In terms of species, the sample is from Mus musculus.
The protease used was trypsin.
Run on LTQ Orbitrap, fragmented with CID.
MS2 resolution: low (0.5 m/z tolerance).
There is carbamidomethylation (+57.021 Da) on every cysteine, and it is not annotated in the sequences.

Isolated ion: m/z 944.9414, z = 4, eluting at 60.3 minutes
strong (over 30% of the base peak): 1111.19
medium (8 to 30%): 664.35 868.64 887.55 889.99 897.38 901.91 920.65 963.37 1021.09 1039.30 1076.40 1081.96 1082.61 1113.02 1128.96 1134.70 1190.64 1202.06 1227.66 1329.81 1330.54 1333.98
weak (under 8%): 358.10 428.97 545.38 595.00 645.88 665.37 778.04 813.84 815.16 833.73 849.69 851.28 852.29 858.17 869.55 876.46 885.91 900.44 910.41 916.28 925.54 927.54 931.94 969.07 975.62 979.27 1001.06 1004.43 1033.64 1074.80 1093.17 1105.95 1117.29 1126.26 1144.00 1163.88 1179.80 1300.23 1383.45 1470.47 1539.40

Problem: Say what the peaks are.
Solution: 664.35 (y6+) | 645.88 (y12++) | 885.91 (y16++) | 1330.54 (y24++) | 887.55 (y24+++) | 963.37 (y26+++) | 1039.30 (y28+++) | 1081.96 (y29+++) | 1111.19 (y30+++) | 1134.70 (y31+++) | 1202.06 (y33+++) | 889.99 (b8+) | 1117.29 (b10+) | 358.10 (b3-H2O+) | 428.97 (b4-H2O+) | 920.65 (parent-H3PO4++++) | 665.37 (y6+ isotope)

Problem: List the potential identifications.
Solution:
1. [Acetyl]-MDSASQDINLNS[Phospho]PNKGVLSDFMTDVPVDPGVVHR (prob. 85%)
2. [Acetyl]-MDSASQDINLNSPNKGVLS[Phospho]DFMTDVPVDPGVVHR (prob. 10%)
The peaks do not settle the modification site.